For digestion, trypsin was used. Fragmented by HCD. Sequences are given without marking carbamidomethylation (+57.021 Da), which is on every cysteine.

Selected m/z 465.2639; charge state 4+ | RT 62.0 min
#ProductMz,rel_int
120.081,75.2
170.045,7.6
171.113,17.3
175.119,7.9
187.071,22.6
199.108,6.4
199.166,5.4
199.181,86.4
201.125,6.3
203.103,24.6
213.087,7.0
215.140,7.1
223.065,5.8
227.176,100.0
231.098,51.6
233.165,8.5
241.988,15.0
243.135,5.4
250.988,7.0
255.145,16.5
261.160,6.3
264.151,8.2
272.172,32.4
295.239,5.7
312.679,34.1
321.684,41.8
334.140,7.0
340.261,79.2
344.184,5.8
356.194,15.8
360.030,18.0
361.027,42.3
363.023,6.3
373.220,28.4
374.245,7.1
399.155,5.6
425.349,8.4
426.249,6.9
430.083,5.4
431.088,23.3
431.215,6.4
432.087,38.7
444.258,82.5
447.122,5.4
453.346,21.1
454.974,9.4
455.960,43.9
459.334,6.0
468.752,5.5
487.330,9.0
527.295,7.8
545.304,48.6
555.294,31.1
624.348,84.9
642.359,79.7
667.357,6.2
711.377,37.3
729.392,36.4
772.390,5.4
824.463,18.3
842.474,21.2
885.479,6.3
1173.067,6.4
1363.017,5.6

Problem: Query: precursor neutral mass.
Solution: Multiplying (m/z − 1.00728) by 4 gives a neutral mass of 1857.026 Da.

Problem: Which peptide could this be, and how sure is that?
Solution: {"ILLLFGETELSPTATPR": 0.99}

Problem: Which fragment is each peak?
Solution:
- 175.119: y1
- 272.172: y2
- 373.220: y3
- 444.258: y4
- 545.304: y5
- 642.359: y6
- 321.684: y6^2
- 729.392: y7
- 842.474: y8
- 227.176: b2
- 340.261: b3
- 453.346: b4
- 255.145: y2-NH3
- 356.194: y3-NH3
- 426.249: y4-H2O
- 527.295: y5-H2O
- 264.151: y5-H2O^2
- 624.348: y6-H2O
- 312.679: y6-H2O^2
- 711.377: y7-H2O
- 824.463: y8-H2O
- 199.181: a2
- 425.349: a4
- 171.113: internal PT-CO
- 187.071: internal GE
- 199.108: internal PT
- 201.125: internal LS
- 203.103: internal ET-CO
- 213.087: internal ET-H2O
- 215.140: internal EL-CO
- 231.098: internal ET
- 233.165: internal LF-CO
- 243.135: internal EL
- 261.160: internal LF
- 334.140: internal FGE
- 344.184: internal TEL
- 374.245: internal LLF
- 431.215: internal TELS
- 487.330: internal LLLF
- 120.081: imm(F)